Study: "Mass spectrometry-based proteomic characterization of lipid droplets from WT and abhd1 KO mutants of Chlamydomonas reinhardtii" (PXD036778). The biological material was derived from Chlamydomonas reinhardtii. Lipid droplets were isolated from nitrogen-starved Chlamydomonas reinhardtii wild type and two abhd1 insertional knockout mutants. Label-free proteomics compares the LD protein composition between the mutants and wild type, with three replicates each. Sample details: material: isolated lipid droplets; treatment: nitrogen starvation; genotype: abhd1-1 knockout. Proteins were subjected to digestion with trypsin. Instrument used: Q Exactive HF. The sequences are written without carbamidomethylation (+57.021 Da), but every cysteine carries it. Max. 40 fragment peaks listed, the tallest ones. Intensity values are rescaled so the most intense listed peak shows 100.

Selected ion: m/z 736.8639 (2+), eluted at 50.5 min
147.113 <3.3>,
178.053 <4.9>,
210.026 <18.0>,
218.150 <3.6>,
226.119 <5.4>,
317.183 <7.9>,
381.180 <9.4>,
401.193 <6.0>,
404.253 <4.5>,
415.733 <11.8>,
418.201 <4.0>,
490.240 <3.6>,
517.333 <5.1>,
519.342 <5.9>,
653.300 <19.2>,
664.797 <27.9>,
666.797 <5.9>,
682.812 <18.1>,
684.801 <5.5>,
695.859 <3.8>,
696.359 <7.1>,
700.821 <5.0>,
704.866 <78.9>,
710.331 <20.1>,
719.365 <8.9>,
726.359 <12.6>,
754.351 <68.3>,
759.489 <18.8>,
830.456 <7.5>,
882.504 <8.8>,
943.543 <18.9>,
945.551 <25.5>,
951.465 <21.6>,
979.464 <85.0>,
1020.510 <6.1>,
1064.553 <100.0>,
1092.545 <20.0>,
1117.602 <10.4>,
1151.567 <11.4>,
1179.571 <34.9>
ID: RDFAYTPQISM(ox)K
Assignment confidence: almost certain, 99%
Precursor mass error: +0.2 ppm | Intensity explained: 65% | Bond coverage: 7 of 11 | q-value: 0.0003 | Protein's organism: Chlamydomonas reinhardtii | Observed mass: 1471.713 Da
Annotated peaks:
1064.553: a9
979.464: b8
704.866: prec-CH4SO++
754.351: b6
1179.571: b10
951.465: a8
1092.545: b9
653.300: b5
726.359: a6
381.180: y3
719.365: y6
317.183: y3-CH4SO
401.193: b3-H2O
490.240: b4
147.113: y1